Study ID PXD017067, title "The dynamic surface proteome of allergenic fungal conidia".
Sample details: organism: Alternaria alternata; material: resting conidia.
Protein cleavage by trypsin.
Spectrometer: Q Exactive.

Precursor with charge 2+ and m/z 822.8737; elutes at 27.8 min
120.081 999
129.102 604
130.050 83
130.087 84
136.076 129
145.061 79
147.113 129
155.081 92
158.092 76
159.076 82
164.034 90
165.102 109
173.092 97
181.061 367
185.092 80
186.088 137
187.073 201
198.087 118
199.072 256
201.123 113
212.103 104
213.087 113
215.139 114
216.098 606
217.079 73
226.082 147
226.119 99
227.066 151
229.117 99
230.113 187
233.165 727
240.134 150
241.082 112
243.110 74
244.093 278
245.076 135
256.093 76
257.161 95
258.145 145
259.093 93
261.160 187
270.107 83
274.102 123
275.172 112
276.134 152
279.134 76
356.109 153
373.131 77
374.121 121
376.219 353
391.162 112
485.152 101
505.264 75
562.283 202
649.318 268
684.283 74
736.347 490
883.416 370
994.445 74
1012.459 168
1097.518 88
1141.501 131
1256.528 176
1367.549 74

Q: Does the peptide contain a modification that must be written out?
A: Nope.

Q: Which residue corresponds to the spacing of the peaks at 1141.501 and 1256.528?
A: For a gap of 115.027, the match is aspartate (D), with residue mass 115.027.

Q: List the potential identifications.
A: LFQDEEFSSGETQK (0.99)

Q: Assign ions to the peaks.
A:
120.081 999 imm F
129.102 604 y1-H2O
130.050 83 ?
130.087 84 y1-NH3
136.076 129 ?
145.061 79 internal SG
147.113 129 y1
155.081 92 ?
158.092 76 ?
159.076 82 internal GE-CO
164.034 90 ?
165.102 109 ?
173.092 97 ?
181.061 367 ?
185.092 80 ?
186.088 137 ?
187.073 201 internal GE
198.087 118 ?
199.072 256 ?
201.123 113 ?
212.103 104 internal TQ-H2O
213.087 113 ?
215.139 114 ?
216.098 606 internal QD-CO
217.079 73 ?
226.082 147 ?
226.119 99 ?
227.066 151 internal DE-H2O
229.117 99 ?
230.113 187 internal TQ
233.165 727 a2
240.134 150 ?
241.082 112 internal EE-H2O
243.110 74 ?
244.093 278 internal QD
245.076 135 internal DE
256.093 76 internal SGE-H2O
257.161 95 y2-H2O
258.145 145 y2-NH3
259.093 93 internal EE
261.160 187 b2
270.107 83 ?
274.102 123 internal SGE
275.172 112 y2
276.134 152 internal FQ
279.134 76 ?
356.109 153 internal DEE-H2O
373.131 77 ?
374.121 121 internal DEE
376.219 353 y3
391.162 112 internal FQD
485.152 101 ?
505.264 75 y4
562.283 202 y5
649.318 268 y6
684.283 74 y12-NH3^2
736.347 490 y7
883.416 370 y8
994.445 74 y9-H2O
1012.459 168 y9
1097.518 88 ?
1141.501 131 y10
1256.528 176 y11
1367.549 74 y12-NH3